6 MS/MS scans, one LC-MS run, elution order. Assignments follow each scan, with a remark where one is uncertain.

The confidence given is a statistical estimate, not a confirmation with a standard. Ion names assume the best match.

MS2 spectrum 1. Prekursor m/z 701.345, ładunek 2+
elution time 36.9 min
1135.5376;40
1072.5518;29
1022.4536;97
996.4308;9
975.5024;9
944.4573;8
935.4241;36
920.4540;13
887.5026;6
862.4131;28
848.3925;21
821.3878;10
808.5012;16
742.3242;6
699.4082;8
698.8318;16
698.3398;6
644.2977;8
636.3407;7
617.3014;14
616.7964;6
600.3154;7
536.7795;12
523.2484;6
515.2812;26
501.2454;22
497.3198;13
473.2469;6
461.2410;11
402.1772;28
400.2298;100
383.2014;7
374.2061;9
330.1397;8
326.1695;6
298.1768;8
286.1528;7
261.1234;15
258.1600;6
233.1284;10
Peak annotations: 330.1397 (b4) | 523.2484 (b6-NH3) | 536.7795 (y10^2+) | 862.4131 (y8) | 975.5024 (y9) | 1072.5518 (y10)
Peptide call: ASGNPLSDDDVIAK
Match confidence: 0.90
Modifications: none

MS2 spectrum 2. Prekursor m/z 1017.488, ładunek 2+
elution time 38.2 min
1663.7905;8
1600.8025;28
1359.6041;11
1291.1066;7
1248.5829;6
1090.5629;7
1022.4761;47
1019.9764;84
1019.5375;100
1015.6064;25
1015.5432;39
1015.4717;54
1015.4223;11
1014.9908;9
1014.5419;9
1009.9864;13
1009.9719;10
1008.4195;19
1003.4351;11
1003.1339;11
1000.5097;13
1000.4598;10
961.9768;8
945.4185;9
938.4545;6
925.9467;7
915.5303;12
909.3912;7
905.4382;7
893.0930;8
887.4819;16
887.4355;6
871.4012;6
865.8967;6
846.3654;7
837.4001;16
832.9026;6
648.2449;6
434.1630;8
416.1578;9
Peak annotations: 416.1578 (b4-H2O) | 846.3654 (b8) | 887.4819 (y9) | 1600.8025 (y16)
Peptide call: GQTM[Oxidation]PDSLVSDPETATVAAK
Match confidence: 0.60
Competing matches: something unlisted 0.40

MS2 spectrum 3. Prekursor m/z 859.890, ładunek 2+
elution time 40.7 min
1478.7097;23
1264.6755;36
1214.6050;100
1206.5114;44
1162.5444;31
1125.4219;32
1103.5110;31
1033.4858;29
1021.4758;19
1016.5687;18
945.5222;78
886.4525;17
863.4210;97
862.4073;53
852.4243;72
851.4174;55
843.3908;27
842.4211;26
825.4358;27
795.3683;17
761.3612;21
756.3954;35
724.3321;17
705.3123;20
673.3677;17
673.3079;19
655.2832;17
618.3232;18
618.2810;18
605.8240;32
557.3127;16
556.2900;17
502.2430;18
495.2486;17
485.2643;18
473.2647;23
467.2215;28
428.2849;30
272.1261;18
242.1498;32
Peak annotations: 272.1261 (b3) | 428.2849 (y4) | 495.2486 (b5-H2O) | 655.2832 (b6-H2O) | 673.3079 (b6) | 724.3321 (y12^2+) | 795.3683 (y14^2+) | 886.4525 (y8) | 1206.5114 (y10)
Peptide call: EAALQC[Carbamidomethyl]C[Carbamidomethyl]DEVDPLAK
Match confidence: 0.90
Modifications: carbamidomethylation on C6 and carbamidomethylation on C7

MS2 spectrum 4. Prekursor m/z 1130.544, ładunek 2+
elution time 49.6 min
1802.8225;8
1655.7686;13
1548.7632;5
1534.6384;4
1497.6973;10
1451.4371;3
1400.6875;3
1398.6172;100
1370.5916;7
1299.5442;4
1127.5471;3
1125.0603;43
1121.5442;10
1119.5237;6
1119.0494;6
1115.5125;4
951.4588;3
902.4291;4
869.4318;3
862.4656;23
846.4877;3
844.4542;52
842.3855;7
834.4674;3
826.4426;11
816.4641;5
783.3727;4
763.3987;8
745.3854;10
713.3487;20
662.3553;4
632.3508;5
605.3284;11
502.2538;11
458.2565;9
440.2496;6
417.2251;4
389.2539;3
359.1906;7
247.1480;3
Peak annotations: 359.1906 (b4) | 440.2496 (b5-H2O) | 458.2565 (b5) | 502.2538 (y4) | 605.3284 (b6) | 662.3553 (b7) | 713.3487 (y6) | 745.3854 (b8-H2O) | 763.3987 (b8) | 834.4674 (a9) | 842.3855 (y7) | 844.4542 (b9-H2O) | 862.4656 (b9) | 951.4588 (y17^2+) | 1121.5442 (parent-H2O^2+) | 1398.6172 (y12) | 1400.6875 (b14-H2O) | 1497.6973 (y13) | 1655.7686 (y15) | 1802.8225 (y16)
Peptide call: STVAVFGTVPQEAMEPNPEEK
Match confidence: 0.90
Modifications: none

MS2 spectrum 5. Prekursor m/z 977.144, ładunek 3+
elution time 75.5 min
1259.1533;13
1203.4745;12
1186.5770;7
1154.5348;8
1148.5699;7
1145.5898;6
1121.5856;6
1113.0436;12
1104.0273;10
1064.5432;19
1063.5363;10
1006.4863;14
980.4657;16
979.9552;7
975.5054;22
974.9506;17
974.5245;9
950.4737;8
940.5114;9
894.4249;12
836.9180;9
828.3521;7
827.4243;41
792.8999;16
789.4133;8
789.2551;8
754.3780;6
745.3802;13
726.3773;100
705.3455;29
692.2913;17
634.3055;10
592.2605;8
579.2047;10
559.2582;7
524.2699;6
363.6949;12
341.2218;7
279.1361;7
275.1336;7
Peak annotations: 363.6949 (y6^2+) | 634.3055 (b5) | 705.3455 (b6) | 726.3773 (y6) | 827.4243 (y7) | 940.5114 (y8) | 1006.4863 (b9) | 1104.0273 (y20-H2O^2+) | 1113.0436 (y20^2+) | 1148.5699 (y21^2+) | 1186.5770 (y10)
Peptide call: LIDEYAPGFSSSIISYDMLTPPDLER
Match confidence: 0.90
Modifications: none

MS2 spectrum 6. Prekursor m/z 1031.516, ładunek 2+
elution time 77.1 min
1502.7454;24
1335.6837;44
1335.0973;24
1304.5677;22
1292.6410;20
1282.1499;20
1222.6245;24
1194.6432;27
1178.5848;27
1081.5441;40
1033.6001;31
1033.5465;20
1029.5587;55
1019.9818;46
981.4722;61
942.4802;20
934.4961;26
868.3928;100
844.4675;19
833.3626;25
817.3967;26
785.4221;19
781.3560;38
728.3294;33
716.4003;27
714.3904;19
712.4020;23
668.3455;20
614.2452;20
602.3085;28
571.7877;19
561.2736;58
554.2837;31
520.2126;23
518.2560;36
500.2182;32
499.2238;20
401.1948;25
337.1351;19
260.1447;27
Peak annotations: 499.2238 (b6) | 561.2736 (y6) | 614.2452 (b7) | 668.3455 (y13^2+) | 781.3560 (y8) | 868.3928 (y9) | 981.4722 (y10) | 1081.5441 (b11) | 1194.6432 (b12) | 1222.6245 (y12) | 1335.6837 (y13)
Peptide call: DPSAAGDILQILSGYGASGNR
Match confidence: 0.90
Modifications: none

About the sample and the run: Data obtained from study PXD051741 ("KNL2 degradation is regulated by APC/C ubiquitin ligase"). The sample is from Arabidopsis thaliana. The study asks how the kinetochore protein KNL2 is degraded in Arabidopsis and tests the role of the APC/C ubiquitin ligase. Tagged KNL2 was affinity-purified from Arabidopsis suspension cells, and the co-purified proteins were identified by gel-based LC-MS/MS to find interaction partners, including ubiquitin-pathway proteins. Conditions of this sample: extract: IgG bead affinity purification, in-gel tryptic digest. The proteins were cleaved with trypsin. Analysis was carried out on maXis.